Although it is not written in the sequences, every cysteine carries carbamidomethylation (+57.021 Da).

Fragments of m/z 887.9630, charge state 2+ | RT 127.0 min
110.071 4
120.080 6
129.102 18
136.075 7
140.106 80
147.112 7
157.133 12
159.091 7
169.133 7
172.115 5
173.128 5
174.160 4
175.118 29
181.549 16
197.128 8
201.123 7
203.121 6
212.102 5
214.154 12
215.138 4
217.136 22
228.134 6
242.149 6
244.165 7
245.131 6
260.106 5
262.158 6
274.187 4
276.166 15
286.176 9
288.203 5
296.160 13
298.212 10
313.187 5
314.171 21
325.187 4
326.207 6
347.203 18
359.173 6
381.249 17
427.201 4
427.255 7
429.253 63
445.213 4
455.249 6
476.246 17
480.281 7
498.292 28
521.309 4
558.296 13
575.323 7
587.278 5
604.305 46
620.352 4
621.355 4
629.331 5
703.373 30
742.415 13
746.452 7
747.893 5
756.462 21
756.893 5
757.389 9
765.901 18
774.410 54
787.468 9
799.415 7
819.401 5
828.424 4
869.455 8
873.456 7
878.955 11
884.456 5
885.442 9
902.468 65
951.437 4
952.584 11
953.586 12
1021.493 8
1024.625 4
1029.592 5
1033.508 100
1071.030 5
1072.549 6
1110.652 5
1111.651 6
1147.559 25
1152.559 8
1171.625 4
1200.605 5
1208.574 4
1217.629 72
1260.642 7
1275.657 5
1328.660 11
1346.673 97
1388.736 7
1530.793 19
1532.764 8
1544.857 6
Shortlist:
1) MLK(+56.03)EK(+56.03)MQAVQEATR | fairly high
Modified residues: propionylation on K3 and propionylation on K5
Formula: C75H131N21O24S2
Calculated monoisotopic mass: 1773.9117 Da
Source protein: Plectin (PLEC, Q15149)
Location: 2448-2461
Taxon: Homo sapiens
Measured neutral mass: 1773.911 Da
Order not fixed by the main ion series: M1-L2
Peak labels: y1 (175.118), y2 (276.166), y3 (347.203), y4 (476.246), y5 (604.305), y6 (703.373), y7 (774.410), y8 (902.468), y9 (1033.508), y10 (1217.629), y11 (1346.673), y12 (1530.793), y12^2 (765.901), b2 (245.131), b3 (429.253), b4 (558.296), b5 (742.415), b6 (873.456), b8 (1072.549), b9 (1171.625), y5-NH3 (587.278), y7-NH3 (757.389), y8-H2O (884.456), y8-NH3 (885.442), y10-NH3 (1200.605), y11-H2O (1328.660), y12-H2O^2 (756.893), a2 (217.136), parent-H2O^2 (878.955), VQ internal (228.134), MQ internal (260.106), K(+56.03)E-CO internal (286.176), K(+56.03)E-H2O internal (296.160), LK(+56.03) internal (298.212), K(+56.03)E internal (314.171), EK(+56.03)M-H2O internal (427.201), LK(+56.03)E internal (427.255), EK(+56.03)M internal (445.213), K(+56.03)EK(+56.03)-H2O internal (480.281), K(+56.03)EK(+56.03) internal (498.292), K(+56.03)EK(+56.03)M internal (629.331)

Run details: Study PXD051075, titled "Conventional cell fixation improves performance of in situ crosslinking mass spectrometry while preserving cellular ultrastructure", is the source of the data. Species in the dataset: Escherichia coli and Homo sapiens. Conditions of this sample: strain: A549; material: cells; treatment: 4% formaldehyde fixation; dose: 1 mM labeling reagent; time: 30 min labeling; medium: Ham's F-12K with 10% FBS. The peptides come from proteins digested with trypsin. Peptides were fragmented with HCD and the spectra were recorded on Orbitrap Eclipse.